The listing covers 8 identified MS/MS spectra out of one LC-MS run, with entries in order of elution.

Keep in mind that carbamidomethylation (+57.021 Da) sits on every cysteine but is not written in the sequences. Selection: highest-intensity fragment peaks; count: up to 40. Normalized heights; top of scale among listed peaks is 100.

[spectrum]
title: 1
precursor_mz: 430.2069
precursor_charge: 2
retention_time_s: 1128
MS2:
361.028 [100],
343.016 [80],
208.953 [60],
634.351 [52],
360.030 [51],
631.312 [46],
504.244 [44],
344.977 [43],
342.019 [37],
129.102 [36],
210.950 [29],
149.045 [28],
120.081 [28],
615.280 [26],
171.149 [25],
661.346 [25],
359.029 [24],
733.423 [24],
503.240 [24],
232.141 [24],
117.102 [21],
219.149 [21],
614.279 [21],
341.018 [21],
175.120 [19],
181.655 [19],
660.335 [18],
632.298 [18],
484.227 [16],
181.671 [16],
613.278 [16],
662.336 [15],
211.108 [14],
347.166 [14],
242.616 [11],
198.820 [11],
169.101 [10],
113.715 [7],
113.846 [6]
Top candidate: FVEHDGR 90%
Theoretical neutral mass: 858.3984 Da | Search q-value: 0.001 | Residues the ladder does not order: F1-V2
Interpreted peaks:
m/z 120.081: imm(F)
m/z 175.120: y1
m/z 219.149: a2
m/z 232.141: y2
m/z 242.616: y4++
m/z 347.166: y3
m/z 484.227: y4
m/z 613.278: y5

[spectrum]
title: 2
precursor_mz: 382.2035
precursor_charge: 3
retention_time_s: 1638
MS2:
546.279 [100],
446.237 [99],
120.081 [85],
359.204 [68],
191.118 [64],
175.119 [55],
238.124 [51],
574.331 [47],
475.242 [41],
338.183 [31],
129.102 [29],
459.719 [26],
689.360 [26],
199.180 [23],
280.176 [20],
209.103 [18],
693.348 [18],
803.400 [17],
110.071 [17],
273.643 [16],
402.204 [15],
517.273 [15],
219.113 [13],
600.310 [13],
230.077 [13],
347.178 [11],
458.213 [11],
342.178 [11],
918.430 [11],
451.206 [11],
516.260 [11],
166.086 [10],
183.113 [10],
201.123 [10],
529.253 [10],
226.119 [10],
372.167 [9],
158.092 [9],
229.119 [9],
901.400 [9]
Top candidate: LLDNDKSPSR 99%
Theoretical neutral mass: 1143.5884 Da | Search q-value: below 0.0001 | Residues the ladder does not order: P8-S9
Interpreted peaks:
m/z 158.092: y1-NH3
m/z 175.119: y1
m/z 199.180: a2
m/z 201.123: internal-LD-CO
m/z 229.119: internal-LD
m/z 230.077: internal-DN
m/z 342.178: y3-NH3
m/z 359.204: y3
m/z 402.204: y7++
m/z 446.237: y4
m/z 451.206: y8-NH3++
m/z 459.719: y8++
m/z 516.260: y9++
m/z 574.331: y5
m/z 689.360: y6
m/z 803.400: y7
m/z 901.400: y8-NH3
m/z 918.430: y8

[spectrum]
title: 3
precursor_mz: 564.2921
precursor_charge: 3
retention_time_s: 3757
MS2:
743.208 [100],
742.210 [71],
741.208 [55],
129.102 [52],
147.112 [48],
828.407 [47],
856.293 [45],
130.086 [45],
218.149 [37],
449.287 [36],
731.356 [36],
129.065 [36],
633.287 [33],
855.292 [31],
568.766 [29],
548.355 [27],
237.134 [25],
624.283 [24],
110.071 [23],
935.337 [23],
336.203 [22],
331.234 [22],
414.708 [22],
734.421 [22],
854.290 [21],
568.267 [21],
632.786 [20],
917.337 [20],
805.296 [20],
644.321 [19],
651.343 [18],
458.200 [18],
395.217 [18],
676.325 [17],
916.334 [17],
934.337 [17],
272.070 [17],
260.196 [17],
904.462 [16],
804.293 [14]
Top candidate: HVVIVADEPSGPDDLK 99%
Theoretical neutral mass: 1689.8574 Da | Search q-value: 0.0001 | Residues the ladder does not order: H1-V2, A6-D7, G11-D14
Interpreted peaks:
m/z 110.071: imm(H)
m/z 129.102: y1-H2O
m/z 130.086: y1-NH3
m/z 147.112: y1
m/z 237.134: b2
m/z 260.196: y2
m/z 336.203: b3
m/z 414.708: y8++
m/z 449.287: b4
m/z 548.355: b5
m/z 644.321: y6
m/z 731.356: y7
m/z 734.421: b7
m/z 828.407: y8

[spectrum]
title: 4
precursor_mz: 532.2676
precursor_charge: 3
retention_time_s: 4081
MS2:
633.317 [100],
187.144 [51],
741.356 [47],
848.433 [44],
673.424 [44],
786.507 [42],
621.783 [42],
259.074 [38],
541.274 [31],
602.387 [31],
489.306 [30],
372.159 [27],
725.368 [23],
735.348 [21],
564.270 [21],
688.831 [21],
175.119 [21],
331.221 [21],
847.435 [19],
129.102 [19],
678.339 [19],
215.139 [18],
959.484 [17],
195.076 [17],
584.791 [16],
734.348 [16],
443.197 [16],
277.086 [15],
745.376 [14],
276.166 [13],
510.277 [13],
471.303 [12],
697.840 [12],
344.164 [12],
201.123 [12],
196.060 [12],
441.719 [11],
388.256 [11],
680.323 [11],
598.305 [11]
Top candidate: LSEPSPYVEFDRR 99%
Theoretical neutral mass: 1593.7787 Da | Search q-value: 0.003 | Residues the ladder does not order: P6-D11
Interpreted peaks:
m/z 175.119: y1
m/z 201.123: b2
m/z 331.221: y2
m/z 541.274: y8++
m/z 584.791: y9++
m/z 633.317: y10++
m/z 688.831: y11-H2O++
m/z 697.840: y11++
m/z 741.356: y12++
Probably mixed in: EM[Oxidation]LAITGAIK [z=2] - b2 277.086, y4 388.256, y5 489.306, y6 602.387, y7 673.424, y8 786.507

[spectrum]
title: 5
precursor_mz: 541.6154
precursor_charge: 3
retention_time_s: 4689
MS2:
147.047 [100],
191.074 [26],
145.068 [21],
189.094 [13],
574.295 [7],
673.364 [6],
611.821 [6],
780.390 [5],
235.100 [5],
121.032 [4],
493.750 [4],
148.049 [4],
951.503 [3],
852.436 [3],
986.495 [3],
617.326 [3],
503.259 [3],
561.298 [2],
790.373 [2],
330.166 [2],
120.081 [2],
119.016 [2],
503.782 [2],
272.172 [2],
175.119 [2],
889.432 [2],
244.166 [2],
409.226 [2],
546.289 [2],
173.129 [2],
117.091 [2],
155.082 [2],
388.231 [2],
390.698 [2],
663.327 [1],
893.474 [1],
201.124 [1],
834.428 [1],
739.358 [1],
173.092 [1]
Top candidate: EASLTDLIYAHHPR 90%
Theoretical neutral mass: 1621.8213 Da | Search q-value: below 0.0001 | Residues the ladder does not order: E1-L4
Interpreted peaks:
m/z 173.092: a2
m/z 175.119: y1
m/z 272.172: y2
m/z 390.698: y6++
m/z 409.226: y3
m/z 503.782: y8++
m/z 546.289: y4
m/z 561.298: y9++
m/z 611.821: y10++
m/z 617.326: y5
m/z 780.390: y6
m/z 893.474: y7

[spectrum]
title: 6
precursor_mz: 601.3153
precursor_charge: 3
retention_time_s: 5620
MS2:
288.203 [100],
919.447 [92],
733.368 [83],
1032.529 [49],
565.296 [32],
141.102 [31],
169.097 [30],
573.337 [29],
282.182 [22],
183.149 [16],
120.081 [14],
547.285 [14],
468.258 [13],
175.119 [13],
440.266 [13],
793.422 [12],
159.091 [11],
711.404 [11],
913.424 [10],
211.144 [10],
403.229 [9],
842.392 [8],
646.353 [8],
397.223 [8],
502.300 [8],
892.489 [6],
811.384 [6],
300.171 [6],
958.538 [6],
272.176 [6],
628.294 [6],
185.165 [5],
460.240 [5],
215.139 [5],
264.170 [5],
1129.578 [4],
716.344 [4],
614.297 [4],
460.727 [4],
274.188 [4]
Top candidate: LVDAADPEVVFVSGEVR 90%
Theoretical neutral mass: 1800.9258 Da | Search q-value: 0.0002 | Residues the ladder does not order: L1-E8, S13-G14
Interpreted peaks:
m/z 120.081: imm(F)
m/z 175.119: y1
m/z 185.165: a2
m/z 274.188: y2
m/z 403.229: y3
m/z 547.285: y5
m/z 646.353: y6
m/z 793.422: y7
m/z 811.384: b8
m/z 892.489: y8
Probably mixed in: APLWCAVDLR [z=2] - b2 169.097, b3 282.182, y2 288.203, b4 468.258, y4 502.300, y5 573.337, b5 628.294, y6 733.368, b8 913.424, y7 919.447, y8 1032.529, y9 1129.578

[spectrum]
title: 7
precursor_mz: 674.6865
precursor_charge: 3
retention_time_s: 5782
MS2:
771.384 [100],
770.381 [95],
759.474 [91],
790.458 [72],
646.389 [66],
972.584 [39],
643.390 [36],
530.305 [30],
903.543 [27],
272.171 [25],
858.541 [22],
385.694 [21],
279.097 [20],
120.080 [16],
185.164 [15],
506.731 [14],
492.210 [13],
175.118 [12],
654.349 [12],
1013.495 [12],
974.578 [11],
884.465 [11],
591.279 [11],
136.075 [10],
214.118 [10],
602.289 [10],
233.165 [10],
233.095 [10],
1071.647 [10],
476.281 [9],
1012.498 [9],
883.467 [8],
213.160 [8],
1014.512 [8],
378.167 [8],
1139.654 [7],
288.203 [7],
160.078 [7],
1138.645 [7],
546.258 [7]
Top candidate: MTGALNNSGTTAIFINQLR 90%
Theoretical neutral mass: 2021.0364 Da | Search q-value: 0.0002 | Residues the ladder does not order: M1-T2, G3-T11, N16-Q17
Interpreted peaks:
m/z 120.080: imm(F)
m/z 175.118: y1
m/z 233.095: b2
m/z 288.203: y2
m/z 530.305: y4
m/z 643.390: y5
m/z 790.458: y6
m/z 903.543: y7
m/z 974.578: y8
Probably mixed in: YDVNVIGLTLSR [z=2] - b2 279.097, b3 378.167, y4 476.281, b4 492.210, b5 591.279, y6 646.389, y7 759.474, y8 858.541, y9 972.584, y10 1071.647

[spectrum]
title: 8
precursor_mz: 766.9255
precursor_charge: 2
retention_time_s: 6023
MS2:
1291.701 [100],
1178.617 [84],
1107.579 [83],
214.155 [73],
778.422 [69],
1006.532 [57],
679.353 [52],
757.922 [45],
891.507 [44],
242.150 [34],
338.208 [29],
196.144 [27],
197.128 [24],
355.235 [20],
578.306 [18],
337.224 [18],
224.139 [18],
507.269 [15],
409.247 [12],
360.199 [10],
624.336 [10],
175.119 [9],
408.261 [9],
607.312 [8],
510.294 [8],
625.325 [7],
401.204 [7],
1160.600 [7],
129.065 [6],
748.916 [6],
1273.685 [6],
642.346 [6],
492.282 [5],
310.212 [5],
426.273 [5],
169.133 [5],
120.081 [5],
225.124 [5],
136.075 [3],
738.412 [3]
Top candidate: QILATDIVTAFGQR 99%
Theoretical neutral mass: 1531.8358 Da | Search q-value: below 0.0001 | Residues the ladder does not order: Q1-I2, G12-Q13
Interpreted peaks:
m/z 120.081: imm(F)
m/z 175.119: y1
m/z 214.155: a2
m/z 224.139: b2-H2O
m/z 225.124: b2-NH3
m/z 242.150: b2
m/z 337.224: b3-H2O
m/z 338.208: b3-NH3
m/z 355.235: b3
m/z 360.199: y3
m/z 401.204: internal-LATD
m/z 408.261: b4-H2O
m/z 409.247: b4-NH3
m/z 426.273: b4
m/z 507.269: y4
m/z 510.294: b5-NH3
m/z 578.306: y5
m/z 624.336: b6-H2O
m/z 625.325: b6-NH3
m/z 642.346: b6
m/z 679.353: y6
m/z 757.922: prec-H2O++
m/z 778.422: y7
m/z 891.507: y8
m/z 1006.532: y9
m/z 1107.579: y10
m/z 1160.600: y11-H2O
m/z 1178.617: y11
m/z 1273.685: y12-H2O
m/z 1291.701: y12

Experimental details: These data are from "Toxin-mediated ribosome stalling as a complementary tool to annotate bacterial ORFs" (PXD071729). The specimen is from Mycobacterium tuberculosis H37Rv. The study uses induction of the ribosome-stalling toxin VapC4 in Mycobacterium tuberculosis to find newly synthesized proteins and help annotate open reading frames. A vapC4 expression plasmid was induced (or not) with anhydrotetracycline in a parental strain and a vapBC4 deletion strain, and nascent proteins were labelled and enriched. The peptides result from digestion with trypsin. Instrument of acquisition: Orbitrap Eclipse.